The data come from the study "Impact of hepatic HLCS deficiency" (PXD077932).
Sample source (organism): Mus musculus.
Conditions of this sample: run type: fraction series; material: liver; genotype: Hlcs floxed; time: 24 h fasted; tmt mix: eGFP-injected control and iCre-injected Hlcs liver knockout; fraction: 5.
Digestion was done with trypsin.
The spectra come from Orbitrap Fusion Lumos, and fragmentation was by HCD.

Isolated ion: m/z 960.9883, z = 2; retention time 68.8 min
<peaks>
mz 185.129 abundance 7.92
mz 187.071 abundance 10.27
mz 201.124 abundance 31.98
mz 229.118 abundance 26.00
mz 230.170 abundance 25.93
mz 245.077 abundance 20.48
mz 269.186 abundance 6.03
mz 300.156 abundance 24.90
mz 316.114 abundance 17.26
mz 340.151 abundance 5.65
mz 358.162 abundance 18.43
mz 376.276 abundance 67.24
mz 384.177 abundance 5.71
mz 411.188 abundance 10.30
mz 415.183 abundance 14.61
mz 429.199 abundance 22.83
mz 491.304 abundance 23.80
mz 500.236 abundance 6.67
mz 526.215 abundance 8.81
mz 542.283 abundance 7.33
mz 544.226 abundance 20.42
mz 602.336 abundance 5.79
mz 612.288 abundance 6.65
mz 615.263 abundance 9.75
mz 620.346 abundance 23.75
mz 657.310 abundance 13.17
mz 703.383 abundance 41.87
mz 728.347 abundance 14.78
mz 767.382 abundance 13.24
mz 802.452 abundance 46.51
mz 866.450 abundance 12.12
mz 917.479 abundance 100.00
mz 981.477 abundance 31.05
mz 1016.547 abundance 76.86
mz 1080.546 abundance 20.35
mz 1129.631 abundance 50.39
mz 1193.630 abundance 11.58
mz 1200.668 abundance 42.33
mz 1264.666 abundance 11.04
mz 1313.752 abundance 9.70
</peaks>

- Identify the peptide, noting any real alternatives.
  1. DLADELALVDVM(+15.99)EDK(+229.16) 0.99

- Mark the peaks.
  185.129 is internal LA, 187.071 is internal AD, 201.124 is a2, 229.118 is b2, 230.170 is cleaved tag, 245.077 is internal DE, 300.156 is b3, 316.114 is internal ADE, 340.151 is internal DEL-H2O, 358.162 is internal DEL, 376.276 is y1, 415.183 is b4, 429.199 is internal LADE, 491.304 is y2, 526.215 is b5-H2O, 544.226 is b5, 602.336 is y3-H2O, 620.346 is y3, 657.310 is b6, 703.383 is y4-CH4SO, 728.347 is b7, 767.382 is y4, 802.452 is y5-CH4SO, 866.450 is y5, 917.479 is y6-CH4SO, 981.477 is y6, 1016.547 is y7-CH4SO, 1080.546 is y7, 1129.631 is y8-CH4SO, 1193.630 is y8, 1200.668 is y9-CH4SO, 1264.666 is y9, 1313.752 is y10-CH4SO

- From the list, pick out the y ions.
  y1, y2, y3, y4, y5, y6, y7, y8 and y9.